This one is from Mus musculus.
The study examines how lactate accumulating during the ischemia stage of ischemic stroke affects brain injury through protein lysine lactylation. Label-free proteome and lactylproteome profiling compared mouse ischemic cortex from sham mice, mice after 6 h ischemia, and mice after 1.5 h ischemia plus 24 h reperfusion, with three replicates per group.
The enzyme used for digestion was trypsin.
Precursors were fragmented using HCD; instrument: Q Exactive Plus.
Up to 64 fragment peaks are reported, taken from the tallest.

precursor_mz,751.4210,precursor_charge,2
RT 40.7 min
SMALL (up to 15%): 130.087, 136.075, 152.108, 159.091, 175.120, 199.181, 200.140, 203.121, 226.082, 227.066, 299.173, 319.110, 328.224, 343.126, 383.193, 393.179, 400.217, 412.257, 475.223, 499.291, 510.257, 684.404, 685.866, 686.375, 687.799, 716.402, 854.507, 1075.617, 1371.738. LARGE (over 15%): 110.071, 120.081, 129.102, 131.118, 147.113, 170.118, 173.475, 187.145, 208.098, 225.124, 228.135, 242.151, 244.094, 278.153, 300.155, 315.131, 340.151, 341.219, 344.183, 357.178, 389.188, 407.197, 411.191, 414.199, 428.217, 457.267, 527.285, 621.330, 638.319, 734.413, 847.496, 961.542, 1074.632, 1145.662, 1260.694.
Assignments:
y1 +K: 147.113
y2 +M: 278.153
y3 +E: 407.197
y4 +K(+86.04): 621.330
y5 +L: 734.413
y6 +I: 847.496
y7 +N: 961.542
y8 +I: 1074.632
y9 +A: 1145.662
y10 +D: 1260.694
b2 +LQ: 242.151
b3 +D: 357.178
b4 +A: 428.217
y1-H2O: 129.102
y1-NH3: 130.087
y3-H2O: 389.188
y5-H2O: 716.402
y11-H2O²⁺: 685.866
b2-NH3: 225.124
b3-NH3: 340.151
b4-NH3: 411.191
b6-NH3: 638.319
int. IN-CO: 200.140
int. IN: 228.135
int. QD: 244.094
int. AIN: 299.173
int. DAI: 300.155
int. QDA: 315.131
int. LK(+86.04): 328.224
int. INI: 341.219
int. K(+86.04)E: 344.183
int. AINI: 412.257
int. DAIN: 414.199
int. LK(+86.04)E: 457.267
int. K(+86.04)EM: 475.223
Candidate: LQDAINILK(+86.04)EMK
Confidence in the match: 0.90
PTMs: hydroxyisobutyrylation on K9 | Elemental formula: C66H116N16O21S | Calculated monoisotopic mass: 1500.8222 Da | Explained intensity: 69% | Bond coverage: 10 of 11 | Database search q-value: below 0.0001 | Order taken from the database: L1-Q2